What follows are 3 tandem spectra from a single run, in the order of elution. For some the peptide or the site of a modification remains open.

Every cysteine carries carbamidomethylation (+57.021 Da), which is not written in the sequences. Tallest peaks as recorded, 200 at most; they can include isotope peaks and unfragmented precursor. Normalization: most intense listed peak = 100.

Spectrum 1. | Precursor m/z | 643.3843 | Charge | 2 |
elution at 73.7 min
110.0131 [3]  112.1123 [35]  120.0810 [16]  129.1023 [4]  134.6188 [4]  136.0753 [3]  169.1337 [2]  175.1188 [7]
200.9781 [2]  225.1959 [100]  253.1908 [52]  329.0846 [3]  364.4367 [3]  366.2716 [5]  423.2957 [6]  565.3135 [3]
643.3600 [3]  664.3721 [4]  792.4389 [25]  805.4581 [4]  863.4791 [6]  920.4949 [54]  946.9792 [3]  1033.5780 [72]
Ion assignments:
175.1188 y1
565.3135 y5
664.3721 y6
792.4389 y8
863.4791 y9
920.4949 y10
1033.5780 y11
253.1908 b2
366.2716 b3
423.2957 b4
112.1123 a1
225.1959 a2
136.0753 immonium Y
Sequence: (+26.02)-LLLGAGAVAYGVR
Assignment confidence: 80%
Competing matches: -

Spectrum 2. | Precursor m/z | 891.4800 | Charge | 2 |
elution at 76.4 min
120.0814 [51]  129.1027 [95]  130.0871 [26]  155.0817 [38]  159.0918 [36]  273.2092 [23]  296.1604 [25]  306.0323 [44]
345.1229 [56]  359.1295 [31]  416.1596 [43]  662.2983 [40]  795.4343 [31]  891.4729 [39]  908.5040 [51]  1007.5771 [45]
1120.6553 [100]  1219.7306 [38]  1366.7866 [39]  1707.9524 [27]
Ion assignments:
795.4343 y6
908.5040 y7
1007.5771 y8
1120.6553 y9
1219.7306 y10
1366.7866 y11
345.1229 b4
416.1596 b5
662.2983 b7
129.1027 y1-H2O
130.0871 y1-NH3
891.4729 precursor++
120.0814 immonium F
Sequence: (+26.02)-GM(+15.99)GGAFVLVLYDEIKK
Assignment confidence: 20%
Competing matches: (+26.02)-GM(+15.99)GGAFVLVLYDELKK (20%)
Mass alone cannot separate the I and L versions.

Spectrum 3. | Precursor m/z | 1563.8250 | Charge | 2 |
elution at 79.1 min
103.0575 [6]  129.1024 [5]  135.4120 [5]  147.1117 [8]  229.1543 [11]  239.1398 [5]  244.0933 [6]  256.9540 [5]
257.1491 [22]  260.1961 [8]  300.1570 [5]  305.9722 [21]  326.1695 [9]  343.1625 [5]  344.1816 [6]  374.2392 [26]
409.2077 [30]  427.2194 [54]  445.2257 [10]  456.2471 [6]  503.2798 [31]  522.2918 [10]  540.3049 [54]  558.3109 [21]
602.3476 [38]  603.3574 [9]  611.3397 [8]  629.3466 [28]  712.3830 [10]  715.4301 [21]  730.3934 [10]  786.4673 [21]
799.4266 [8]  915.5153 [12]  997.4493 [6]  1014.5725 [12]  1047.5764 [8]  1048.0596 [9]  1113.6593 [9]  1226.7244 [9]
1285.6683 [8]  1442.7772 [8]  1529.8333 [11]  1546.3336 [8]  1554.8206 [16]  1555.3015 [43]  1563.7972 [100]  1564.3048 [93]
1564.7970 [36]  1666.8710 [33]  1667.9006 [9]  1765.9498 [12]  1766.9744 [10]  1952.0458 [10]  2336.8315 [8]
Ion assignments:
147.1117 y1
260.1961 y2
374.2392 y3
503.2798 y4
602.3476 y5
715.4301 y6
786.4673 y7
915.5153 y8
1014.5725 y9
1113.6593 y10
1226.7244 y11
1442.7772 y13
1529.8333 y14
1666.8710 y15
1765.9498 y16
1952.0458 y18
1047.5764 y20++
257.1491 b2
344.1816 b3
445.2257 b4
558.3109 b5
629.3466 b6
730.3934 b7
129.1024 y1-H2O
239.1398 b2-H2O
326.1695 b3-H2O
427.2194 b4-H2O
540.3049 b5-H2O
611.3397 b6-H2O
712.3830 b7-H2O
799.4266 b8-H2O
229.1543 a2
1554.8206 precursor-H2O++
1555.3015 precursor-NH3++
244.0933 int EN
Sequence: (+42.01)-TLSTIATSTDAASVVHSTDLVVEAIVENLK
Assignment confidence: 90%
Competing matches: -

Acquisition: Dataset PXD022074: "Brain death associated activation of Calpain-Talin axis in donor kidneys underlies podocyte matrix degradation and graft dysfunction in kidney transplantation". Sample origin: Homo sapiens. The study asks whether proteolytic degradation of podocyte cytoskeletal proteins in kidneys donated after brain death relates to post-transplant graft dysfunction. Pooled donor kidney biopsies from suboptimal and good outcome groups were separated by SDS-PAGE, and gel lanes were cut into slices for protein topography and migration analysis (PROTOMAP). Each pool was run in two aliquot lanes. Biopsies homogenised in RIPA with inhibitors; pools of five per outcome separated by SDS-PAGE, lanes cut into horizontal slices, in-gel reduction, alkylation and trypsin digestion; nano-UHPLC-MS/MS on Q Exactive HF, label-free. Recorded for this sample: run type: fraction series; material: kidney cortex biopsy, pooled; fraction: gel slice 17. Digestion protease: trypsin. Instrument | Q Exactive HF.